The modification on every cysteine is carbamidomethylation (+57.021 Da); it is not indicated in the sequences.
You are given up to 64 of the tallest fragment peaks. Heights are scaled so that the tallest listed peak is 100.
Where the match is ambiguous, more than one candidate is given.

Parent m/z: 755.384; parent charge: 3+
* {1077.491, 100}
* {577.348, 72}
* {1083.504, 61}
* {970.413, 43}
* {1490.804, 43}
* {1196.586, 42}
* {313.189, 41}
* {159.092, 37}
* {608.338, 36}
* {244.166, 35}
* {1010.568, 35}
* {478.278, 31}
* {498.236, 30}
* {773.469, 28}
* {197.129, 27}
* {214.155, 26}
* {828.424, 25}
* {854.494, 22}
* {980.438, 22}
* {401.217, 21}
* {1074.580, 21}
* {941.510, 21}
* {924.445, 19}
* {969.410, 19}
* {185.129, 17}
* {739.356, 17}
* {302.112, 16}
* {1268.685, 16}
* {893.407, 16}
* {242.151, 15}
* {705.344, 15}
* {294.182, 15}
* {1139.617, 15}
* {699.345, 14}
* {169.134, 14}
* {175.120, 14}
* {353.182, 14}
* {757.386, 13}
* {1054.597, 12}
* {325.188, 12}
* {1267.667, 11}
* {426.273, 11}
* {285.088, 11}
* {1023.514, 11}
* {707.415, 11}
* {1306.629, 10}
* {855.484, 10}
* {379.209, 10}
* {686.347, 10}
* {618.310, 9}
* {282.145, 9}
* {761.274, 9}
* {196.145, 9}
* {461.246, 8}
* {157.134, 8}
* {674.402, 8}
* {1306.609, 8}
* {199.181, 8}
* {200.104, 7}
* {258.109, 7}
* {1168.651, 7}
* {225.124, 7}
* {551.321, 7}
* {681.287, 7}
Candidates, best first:
1) AHGLVVPVWDLPSGMSADDVAK - 99%
PTMs: none
Formula: C101H158N26O31S
Intensity explained: 30%
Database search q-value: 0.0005
Peaks accounted for:
m/z 159.092: imm(W)
m/z 379.209: b4
m/z 478.278: b5
m/z 498.236: internal-PVWD
m/z 577.348: b6
m/z 618.310: y6
m/z 674.402: b7
m/z 705.344: y7
m/z 773.469: b8
m/z 893.407: y9
m/z 980.438: y10
m/z 1074.580: b10
m/z 1077.491: y11

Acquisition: Material from Streptomyces rimosus subsp. rimosus was analysed. Experimental condition: material: cells. The digestion used trypsin. Tandem mass spectra were obtained on Q Exactive HF. Charge deconvolution was applied to those fragments whose charge was readable.